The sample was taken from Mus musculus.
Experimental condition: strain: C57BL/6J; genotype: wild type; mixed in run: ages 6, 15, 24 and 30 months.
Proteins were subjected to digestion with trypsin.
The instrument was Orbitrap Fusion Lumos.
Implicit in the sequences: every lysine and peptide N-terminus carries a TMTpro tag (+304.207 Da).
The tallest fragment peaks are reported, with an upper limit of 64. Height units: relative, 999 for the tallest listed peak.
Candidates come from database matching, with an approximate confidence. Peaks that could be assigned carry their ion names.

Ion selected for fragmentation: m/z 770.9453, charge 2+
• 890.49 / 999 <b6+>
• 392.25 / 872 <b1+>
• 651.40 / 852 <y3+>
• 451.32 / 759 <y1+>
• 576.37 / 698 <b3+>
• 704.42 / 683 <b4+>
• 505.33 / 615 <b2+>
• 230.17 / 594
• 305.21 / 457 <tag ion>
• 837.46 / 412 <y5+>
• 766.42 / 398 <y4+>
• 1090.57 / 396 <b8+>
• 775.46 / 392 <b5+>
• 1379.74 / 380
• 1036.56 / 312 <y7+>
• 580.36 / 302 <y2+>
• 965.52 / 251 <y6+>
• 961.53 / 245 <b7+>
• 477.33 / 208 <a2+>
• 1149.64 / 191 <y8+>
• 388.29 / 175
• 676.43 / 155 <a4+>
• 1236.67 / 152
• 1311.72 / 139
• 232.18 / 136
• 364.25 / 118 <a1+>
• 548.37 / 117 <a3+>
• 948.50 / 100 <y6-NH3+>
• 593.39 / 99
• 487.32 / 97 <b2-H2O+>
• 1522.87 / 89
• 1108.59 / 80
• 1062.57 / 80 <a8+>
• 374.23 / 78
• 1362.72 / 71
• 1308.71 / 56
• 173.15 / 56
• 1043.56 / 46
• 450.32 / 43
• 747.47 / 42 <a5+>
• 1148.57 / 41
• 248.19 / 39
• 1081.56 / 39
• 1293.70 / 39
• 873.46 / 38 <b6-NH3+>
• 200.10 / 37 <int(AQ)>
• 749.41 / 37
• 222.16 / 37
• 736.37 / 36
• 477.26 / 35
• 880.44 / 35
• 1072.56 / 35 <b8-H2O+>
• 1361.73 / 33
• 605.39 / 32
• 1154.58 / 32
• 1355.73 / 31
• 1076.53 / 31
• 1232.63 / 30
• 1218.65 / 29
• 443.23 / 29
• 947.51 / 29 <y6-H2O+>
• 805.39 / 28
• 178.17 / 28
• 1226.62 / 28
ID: SLAQADAEK (0.99)
Calculated monoisotopic mass: 1539.8754 Da
Precursor error: +0.4 ppm
Matched intensity: 78%
Bond coverage: 8 of 8
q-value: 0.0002
Protein: Plectin (Plec, Q9QXS1)
Protein positions: 1801-1809
Species: Mus musculus
Neutral mass: 1539.876 Da
Stretches of unproven order: none